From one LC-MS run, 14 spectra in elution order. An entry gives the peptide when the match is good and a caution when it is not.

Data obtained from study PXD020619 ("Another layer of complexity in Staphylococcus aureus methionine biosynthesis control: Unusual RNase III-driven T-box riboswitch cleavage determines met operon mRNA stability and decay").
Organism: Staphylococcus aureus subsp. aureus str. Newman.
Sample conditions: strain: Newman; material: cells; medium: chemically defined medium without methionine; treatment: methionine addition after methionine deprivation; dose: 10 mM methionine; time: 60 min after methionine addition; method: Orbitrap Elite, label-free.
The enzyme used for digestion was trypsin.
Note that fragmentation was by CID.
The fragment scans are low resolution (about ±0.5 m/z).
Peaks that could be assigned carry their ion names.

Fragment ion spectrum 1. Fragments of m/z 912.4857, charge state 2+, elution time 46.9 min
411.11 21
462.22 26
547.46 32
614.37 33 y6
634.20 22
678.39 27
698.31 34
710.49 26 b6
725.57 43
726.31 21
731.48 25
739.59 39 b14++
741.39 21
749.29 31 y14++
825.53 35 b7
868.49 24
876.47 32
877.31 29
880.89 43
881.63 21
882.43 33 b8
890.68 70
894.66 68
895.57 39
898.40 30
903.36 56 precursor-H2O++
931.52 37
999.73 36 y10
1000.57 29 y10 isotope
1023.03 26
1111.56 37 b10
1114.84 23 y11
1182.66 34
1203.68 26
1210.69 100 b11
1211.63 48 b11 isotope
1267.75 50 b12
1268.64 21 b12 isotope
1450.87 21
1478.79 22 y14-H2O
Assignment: (+57.02)-VGNPREDGTQVGPIISK
Conf.: 0.50
Competing matches: VGNPRE(+57.02)DGTQVGPIISK - 0.05
Observed mass: 1822.957 Da

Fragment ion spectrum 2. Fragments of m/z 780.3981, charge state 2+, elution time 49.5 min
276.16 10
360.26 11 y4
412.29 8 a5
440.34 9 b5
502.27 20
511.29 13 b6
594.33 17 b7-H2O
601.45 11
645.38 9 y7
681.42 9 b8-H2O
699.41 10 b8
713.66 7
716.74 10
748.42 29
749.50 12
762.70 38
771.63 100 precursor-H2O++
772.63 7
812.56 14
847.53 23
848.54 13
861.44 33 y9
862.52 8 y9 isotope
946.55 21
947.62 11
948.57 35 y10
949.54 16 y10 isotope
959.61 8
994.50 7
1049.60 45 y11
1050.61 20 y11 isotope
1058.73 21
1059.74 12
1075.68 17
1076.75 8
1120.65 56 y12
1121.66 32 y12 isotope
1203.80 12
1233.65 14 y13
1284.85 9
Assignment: GPTAIATSSEDAVAAAK
Conf.: 0.90
Mods: none; Intensity explained: 58%; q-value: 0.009; Observed mass: 1558.782 Da

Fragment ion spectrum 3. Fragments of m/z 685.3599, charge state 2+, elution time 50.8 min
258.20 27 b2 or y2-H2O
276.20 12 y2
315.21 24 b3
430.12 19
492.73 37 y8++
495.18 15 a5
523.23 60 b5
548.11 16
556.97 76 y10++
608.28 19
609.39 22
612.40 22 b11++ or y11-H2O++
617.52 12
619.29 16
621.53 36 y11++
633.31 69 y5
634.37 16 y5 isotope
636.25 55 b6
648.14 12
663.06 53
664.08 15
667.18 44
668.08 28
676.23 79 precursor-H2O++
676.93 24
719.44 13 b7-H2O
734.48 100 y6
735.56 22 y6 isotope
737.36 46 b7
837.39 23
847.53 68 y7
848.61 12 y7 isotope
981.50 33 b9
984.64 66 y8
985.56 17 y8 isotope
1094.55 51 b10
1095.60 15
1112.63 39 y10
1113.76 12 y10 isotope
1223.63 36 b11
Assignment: (+57.02)-AEGAHITPFIEK
Conf.: 0.85
Mods: carbamidomethylation on the N-terminus; Intensity explained: 77%; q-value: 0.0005; Observed mass: 1368.705 Da

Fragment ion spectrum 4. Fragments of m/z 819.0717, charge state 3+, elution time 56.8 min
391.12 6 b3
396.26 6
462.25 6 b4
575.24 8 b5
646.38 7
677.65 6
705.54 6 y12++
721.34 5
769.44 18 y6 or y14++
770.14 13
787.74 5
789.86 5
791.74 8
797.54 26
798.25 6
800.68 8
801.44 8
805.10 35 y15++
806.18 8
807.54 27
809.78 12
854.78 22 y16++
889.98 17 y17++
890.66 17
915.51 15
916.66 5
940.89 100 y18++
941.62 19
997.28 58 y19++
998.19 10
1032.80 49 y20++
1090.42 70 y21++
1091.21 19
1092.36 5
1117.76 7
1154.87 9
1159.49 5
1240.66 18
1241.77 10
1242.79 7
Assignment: M(+15.99)QDAITAVAGASSNTNHPMLRPR picked at isotope +1
Conf.: 0.55
Competing matches: M(+15.99)QDAITAVAGASSN(+0.98)TNHPMLRPR - 0.20; M(+15.99)QDAITAVAGASSNTN(+0.98)HPMLRPR - 0.15
Observed mass: 2454.193 Da (M+1 peak)

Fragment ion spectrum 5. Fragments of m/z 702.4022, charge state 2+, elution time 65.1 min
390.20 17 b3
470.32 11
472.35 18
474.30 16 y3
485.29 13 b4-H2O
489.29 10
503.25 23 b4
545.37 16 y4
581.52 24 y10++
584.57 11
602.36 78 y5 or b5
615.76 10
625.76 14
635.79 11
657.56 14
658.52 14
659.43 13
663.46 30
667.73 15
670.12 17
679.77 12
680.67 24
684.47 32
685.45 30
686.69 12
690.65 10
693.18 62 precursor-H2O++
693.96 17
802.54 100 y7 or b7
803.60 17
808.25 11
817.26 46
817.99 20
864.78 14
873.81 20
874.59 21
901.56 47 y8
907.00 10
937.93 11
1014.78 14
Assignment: EIFLVVTGANK(+57.02)R
Conf.: 0.35
Competing matches: EIFIVVTGANK(+57.02)R - 0.35
Observed mass: 1402.790 Da

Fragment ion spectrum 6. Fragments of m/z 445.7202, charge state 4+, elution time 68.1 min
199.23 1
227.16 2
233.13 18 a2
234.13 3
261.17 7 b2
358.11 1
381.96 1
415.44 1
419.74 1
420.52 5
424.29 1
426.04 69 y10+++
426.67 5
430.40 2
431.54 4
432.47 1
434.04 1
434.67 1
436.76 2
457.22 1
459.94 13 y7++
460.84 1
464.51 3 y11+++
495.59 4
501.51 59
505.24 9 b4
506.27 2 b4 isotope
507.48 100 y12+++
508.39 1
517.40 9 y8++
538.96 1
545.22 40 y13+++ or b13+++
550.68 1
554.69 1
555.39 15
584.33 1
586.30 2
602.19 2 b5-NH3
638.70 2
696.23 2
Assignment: FIEDNKN(+0.98)GFKEFYK
Conf.: 0.90
Mods: deamidation on N7; Intensity explained: 69%; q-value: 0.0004; Observed mass: 1778.852 Da

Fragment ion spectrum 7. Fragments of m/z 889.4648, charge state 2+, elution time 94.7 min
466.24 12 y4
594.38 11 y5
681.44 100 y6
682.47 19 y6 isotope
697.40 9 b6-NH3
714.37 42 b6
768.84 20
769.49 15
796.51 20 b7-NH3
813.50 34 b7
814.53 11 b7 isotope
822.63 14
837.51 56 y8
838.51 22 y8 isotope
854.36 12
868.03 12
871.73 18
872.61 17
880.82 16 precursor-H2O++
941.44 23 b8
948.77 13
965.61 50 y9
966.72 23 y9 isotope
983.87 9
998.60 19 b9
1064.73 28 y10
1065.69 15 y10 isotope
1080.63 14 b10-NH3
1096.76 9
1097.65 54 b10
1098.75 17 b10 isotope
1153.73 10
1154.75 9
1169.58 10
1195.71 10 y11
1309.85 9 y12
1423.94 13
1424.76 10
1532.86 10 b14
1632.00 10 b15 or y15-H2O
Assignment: (+57.02)-ALLNNMVQGVSQGYVK
Conf.: 0.70
Observed mass: 1776.915 Da

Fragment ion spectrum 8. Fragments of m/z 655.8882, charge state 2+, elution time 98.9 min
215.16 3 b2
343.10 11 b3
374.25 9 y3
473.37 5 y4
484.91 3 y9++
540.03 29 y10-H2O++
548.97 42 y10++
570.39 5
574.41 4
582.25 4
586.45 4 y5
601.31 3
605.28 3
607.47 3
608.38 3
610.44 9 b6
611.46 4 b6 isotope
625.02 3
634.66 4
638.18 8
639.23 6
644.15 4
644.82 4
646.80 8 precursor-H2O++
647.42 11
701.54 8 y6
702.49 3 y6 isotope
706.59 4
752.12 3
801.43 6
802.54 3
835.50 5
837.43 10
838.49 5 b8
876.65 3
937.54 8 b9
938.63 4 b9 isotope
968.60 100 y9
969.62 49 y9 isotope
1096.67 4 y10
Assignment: TLQPGLDLVGK(+57.02)I
Conf.: 0.70
Observed mass: 1309.762 Da

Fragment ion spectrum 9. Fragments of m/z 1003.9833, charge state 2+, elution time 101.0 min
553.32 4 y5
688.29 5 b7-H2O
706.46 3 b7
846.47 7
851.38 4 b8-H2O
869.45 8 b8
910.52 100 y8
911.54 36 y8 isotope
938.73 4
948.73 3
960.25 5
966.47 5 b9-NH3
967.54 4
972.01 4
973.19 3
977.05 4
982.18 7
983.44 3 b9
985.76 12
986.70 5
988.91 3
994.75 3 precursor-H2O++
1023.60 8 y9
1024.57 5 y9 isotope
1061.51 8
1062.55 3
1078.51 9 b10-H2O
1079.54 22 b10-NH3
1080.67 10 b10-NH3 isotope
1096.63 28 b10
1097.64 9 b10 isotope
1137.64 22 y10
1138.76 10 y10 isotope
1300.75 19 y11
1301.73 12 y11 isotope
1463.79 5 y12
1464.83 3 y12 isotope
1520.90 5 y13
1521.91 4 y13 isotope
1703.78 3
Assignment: GLDEAGYYNIPIM(+15.99)SYGVK picked at isotope +1
Conf.: 0.85
Mods: oxidation on M13; Intensity explained: 82%; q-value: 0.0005; Observed mass: 2005.952 Da (M+1 peak)

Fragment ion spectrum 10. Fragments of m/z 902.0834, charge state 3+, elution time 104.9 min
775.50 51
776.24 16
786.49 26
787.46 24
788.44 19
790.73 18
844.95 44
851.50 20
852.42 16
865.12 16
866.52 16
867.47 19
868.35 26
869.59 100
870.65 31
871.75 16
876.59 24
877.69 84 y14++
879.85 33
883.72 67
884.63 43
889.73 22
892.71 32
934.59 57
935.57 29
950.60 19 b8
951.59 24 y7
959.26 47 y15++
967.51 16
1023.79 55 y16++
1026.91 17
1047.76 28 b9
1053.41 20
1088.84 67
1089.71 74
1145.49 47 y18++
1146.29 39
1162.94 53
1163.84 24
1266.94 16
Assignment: VGEQLMEYPP(+15.99)YDKGEPFYAYYK picked at isotope +1
Conf.: 0.25
Competing matches: VGEQLMEYP(+15.99)PYDKGEPFYAYYK picked at isotope +1 - 0.20; VGEQLM(+15.99)EYPPYDKGEPFYAYYK picked at isotope +1 - 0.10; VGEQLMEYPPYDKGEP(+15.99)FYAYYK picked at isotope +1 - 0.10
Observed mass: 2703.228 Da (M+1 peak)

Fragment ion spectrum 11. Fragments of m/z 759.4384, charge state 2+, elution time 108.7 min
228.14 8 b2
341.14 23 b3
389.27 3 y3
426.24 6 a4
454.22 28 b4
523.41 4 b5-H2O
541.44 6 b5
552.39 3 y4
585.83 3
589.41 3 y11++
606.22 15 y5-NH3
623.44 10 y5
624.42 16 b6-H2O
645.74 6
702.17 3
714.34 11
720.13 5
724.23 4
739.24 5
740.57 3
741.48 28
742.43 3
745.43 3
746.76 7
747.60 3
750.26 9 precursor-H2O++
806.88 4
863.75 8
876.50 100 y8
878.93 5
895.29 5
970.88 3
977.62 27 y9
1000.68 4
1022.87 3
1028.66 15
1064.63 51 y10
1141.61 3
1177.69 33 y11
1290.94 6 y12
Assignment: (+57.02)-LGIISTPGVAYLTR
Conf.: 0.70
Observed mass: 1516.862 Da

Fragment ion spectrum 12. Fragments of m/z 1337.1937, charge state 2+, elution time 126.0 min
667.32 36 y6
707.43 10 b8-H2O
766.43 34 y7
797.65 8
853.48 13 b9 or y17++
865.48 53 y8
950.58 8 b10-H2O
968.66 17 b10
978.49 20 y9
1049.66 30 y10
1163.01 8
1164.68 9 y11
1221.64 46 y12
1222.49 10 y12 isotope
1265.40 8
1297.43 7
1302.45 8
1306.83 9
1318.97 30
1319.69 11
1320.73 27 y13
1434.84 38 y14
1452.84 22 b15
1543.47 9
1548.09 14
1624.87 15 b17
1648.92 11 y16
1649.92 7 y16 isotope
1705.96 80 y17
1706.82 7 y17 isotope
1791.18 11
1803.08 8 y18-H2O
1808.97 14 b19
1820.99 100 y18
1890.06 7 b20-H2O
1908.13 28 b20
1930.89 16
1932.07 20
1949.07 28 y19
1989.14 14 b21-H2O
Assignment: GPSASLLVQN(+0.98)GTLNVGDAIVVGNTYGR
Conf.: 0.98
Mods: deamidation on N10; Intensity explained: 81%; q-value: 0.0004; Observed mass: 2672.373 Da

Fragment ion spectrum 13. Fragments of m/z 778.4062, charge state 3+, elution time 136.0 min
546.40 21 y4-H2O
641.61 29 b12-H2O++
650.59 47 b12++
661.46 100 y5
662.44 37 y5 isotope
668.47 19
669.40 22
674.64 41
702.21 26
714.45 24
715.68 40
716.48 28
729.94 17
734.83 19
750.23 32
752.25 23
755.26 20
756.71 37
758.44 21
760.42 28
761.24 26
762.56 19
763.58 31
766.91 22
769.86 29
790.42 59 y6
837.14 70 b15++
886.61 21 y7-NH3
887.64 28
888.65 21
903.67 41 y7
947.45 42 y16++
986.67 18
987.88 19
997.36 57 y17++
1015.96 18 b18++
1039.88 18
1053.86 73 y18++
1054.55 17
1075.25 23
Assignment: (+57.02)-GLLVSDIKEGTEMIEPFIER
Conf.: 0.30
Observed mass: 2332.197 Da

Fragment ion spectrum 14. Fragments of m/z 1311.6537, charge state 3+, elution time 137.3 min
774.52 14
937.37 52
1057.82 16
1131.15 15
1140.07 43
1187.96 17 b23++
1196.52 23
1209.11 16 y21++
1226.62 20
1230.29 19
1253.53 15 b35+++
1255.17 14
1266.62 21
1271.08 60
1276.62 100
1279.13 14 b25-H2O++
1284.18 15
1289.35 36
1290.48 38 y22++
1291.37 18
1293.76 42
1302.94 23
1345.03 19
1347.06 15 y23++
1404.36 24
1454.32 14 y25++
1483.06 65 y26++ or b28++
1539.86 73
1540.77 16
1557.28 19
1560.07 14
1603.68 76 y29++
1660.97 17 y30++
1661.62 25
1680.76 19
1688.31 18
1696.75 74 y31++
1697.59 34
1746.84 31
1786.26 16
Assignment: DNVLVADGAIGTILYSEGLDTC(+57.02)PEAYNLSHPDKVER picked at isotope +1
Conf.: 0.80
Competing matches: DNVLVADGAIGTILYSEGLDTC(+57.02)PEAYN(+0.98)LSHPDKVER - 0.05
Observed mass: 3931.939 Da (M+1 peak)